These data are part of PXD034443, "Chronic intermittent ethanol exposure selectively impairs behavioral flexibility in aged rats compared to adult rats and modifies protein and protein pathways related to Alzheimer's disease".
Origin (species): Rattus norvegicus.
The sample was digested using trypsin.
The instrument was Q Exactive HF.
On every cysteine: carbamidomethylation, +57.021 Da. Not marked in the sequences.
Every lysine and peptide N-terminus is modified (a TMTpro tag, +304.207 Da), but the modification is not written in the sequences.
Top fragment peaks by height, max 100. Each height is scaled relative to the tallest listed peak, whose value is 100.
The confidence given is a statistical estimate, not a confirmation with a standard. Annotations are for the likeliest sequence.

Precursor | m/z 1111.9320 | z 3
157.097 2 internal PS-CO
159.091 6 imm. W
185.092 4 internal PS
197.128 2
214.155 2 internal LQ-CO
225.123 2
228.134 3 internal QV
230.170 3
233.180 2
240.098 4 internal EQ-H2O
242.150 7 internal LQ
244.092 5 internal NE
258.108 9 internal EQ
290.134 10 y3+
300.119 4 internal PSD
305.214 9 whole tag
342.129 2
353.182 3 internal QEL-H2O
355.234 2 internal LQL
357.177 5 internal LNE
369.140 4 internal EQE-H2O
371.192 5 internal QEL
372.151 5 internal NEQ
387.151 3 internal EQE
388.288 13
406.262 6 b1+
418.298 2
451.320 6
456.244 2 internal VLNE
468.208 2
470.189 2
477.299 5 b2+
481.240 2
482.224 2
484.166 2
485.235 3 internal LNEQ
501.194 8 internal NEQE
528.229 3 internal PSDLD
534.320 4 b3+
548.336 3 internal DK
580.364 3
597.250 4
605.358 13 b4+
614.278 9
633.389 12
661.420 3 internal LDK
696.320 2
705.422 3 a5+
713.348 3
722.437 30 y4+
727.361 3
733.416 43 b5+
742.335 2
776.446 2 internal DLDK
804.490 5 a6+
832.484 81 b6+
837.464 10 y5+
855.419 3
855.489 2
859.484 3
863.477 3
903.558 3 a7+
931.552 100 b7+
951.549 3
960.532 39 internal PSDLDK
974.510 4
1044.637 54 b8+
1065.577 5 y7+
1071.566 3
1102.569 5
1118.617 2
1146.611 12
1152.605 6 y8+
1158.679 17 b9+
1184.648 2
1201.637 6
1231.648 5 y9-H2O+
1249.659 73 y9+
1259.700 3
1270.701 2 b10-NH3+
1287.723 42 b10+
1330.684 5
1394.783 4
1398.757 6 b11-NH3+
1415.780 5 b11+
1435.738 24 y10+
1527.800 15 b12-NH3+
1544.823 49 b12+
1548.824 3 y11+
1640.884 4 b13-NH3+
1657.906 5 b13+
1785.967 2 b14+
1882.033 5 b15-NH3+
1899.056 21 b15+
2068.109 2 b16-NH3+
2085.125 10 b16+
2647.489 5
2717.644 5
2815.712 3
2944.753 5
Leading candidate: TAGAQVVLNEQELQLWPSDLDKPSS
Confidence: 0.99
Modifications: only the fixed ones; Elemental formula: C135[13C]14H239N33[15N]4O48; Intensity explained: 84%; Bonds covered: 21 of 24; Source protein: 2',3'-cyclic-nucleotide 3'-phosphodiesterase (Cnp, P13233); Protein positions: 294-318; Organism: Rattus norvegicus; Measured neutral mass: 3332.774 Da; Order not shown by the fragments: D19-L20, P23-S25